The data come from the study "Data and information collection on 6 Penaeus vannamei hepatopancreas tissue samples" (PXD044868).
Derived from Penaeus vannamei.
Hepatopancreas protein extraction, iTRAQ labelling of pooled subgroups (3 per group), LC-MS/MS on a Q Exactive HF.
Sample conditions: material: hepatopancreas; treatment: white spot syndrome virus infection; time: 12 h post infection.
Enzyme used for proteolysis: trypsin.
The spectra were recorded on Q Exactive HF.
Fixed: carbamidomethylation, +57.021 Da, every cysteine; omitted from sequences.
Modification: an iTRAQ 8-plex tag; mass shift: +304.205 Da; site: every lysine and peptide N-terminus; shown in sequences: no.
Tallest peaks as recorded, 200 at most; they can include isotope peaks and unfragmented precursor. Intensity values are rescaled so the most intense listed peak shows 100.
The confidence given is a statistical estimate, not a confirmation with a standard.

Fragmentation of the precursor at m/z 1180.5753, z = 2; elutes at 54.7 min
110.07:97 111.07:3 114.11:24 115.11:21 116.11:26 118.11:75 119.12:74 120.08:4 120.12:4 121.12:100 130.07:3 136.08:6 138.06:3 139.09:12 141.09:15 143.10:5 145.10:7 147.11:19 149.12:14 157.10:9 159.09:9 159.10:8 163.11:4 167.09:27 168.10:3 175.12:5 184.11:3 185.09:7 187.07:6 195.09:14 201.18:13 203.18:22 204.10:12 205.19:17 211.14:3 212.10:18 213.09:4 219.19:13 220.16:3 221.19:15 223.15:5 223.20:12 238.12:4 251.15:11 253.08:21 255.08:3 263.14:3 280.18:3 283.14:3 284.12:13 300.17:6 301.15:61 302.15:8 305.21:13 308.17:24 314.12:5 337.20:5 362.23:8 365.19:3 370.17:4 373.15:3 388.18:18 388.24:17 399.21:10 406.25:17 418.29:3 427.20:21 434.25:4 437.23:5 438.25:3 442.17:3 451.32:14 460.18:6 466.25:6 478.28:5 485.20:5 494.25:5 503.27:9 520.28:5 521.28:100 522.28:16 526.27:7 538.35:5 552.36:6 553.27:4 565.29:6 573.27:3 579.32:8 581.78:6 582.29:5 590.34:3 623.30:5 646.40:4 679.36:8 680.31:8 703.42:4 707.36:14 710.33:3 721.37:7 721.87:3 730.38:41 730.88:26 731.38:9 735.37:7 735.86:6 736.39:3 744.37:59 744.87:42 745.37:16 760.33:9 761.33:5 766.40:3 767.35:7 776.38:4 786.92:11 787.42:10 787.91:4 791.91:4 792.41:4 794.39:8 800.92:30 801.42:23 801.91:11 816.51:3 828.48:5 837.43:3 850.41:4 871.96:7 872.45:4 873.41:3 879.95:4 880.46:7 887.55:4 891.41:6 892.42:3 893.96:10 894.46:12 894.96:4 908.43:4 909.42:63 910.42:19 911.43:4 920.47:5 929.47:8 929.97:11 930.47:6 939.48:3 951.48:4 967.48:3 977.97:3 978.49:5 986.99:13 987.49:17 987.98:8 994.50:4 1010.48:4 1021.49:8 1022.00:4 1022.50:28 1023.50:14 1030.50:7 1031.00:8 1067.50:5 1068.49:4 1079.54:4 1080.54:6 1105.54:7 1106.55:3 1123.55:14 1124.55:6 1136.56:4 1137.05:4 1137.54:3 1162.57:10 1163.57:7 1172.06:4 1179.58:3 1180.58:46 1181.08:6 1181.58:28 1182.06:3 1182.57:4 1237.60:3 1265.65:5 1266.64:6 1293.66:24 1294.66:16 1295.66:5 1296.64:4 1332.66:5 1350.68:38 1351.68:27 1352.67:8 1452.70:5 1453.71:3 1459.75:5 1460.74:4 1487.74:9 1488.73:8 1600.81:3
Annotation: {"204.10": "y2", "301.15": "y3", "388.18": "y4", "760.33": "y7", "873.41": "y8", "1010.48": "y9", "1067.50": "y10", "1237.60": "y12", "406.25": "b1", "521.28": "b2", "707.36": "b3", "794.39": "b4", "909.42": "b5", "1022.50": "b6", "1123.55": "b7", "1293.66": "b9", "1350.68": "b10", "1487.74": "b11", "744.37": "b11++", "1600.81": "b12", "800.92": "b12++", "893.96": "b13++", "929.47": "b14++", "986.99": "b15++", "1030.50": "b16++", "187.07": "y2-NH3", "283.14": "y3-H2O", "284.12": "y3-NH3", "370.17": "y4-H2O", "485.20": "y5-H2O", "581.78": "y11-H2O++", "503.27": "b2-H2O", "776.38": "b4-H2O", "891.41": "b5-H2O", "1105.54": "b7-H2O", "1162.57": "b8-H2O", "1332.66": "b10-H2O", "735.37": "b11-H2O++", "791.91": "b12-H2O++", "920.47": "b14-H2O++", "977.97": "b15-H2O++", "1021.49": "b16-H2O++", "679.36": "a3", "766.40": "a4", "1172.06": "parent-NH3++", "1180.58": "parent++", "157.10": "int SP-CO", "167.09": "int GH-CO", "184.11": "int PN-CO", "185.09": "int SP", "195.09": "int GH", "212.10": "int PN", "223.15": "int HL-CO", "251.15": "int HL", "308.17": "int IGH", "365.19": "int GIGH", "373.15": "int WAD", "437.23": "int HLW", "460.18": "int WADS", "494.25": "int GHLW", "110.07": "immonium H", "159.09": "immonium W", "114.11": "reporter ion", "115.11": "reporter ion", "116.11": "reporter ion", "118.11": "reporter ion", "119.12": "reporter ion", "120.12": "reporter ion", "121.12": "reporter ion", "111.07": "immonium H 13C", "168.10": "int GH-CO 13C", "302.15": "y3 13C", "522.28": "b2 13C", "582.29": "y11-H2O++ 13C", "744.87": "b11++ 13C", "745.37": "b11++ 13C2", "761.33": "y7 13C", "792.41": "b12-H2O++ 13C", "801.42": "b12++ 13C", "801.91": "b12++ 13C2", "894.46": "b13++ 13C", "894.96": "b13++ 13C2", "910.42": "b5 13C", "911.43": "b5 13C2", "929.97": "b14++ 13C", "930.47": "b14++ 13C2", "987.49": "b15++ 13C", "987.98": "b15++ 13C2", "1022.00": "b16-H2O++ 13C", "1023.50": "b6 13C", "1031.00": "b16++ 13C", "1106.55": "b7-H2O 13C", "1124.55": "b7 13C", "1163.57": "b8-H2O 13C", "1181.08": "parent++ 13C", "1294.66": "b9 13C", "1295.66": "b9 13C2", "1351.68": "b10 13C", "1488.73": "b11 13C"}
Possible identities: {"TDWSDITGIGHLWADSPNA": "99%"}
Modified residues: only the fixed ones
Chemical formula: C98[13C]7H154N27[15N]O34
Precursor error: -1.1 ppm
Matched intensity: 69%
Cleavages seen: 16 of 18
Order taken from the database: G8-I9, N18-A19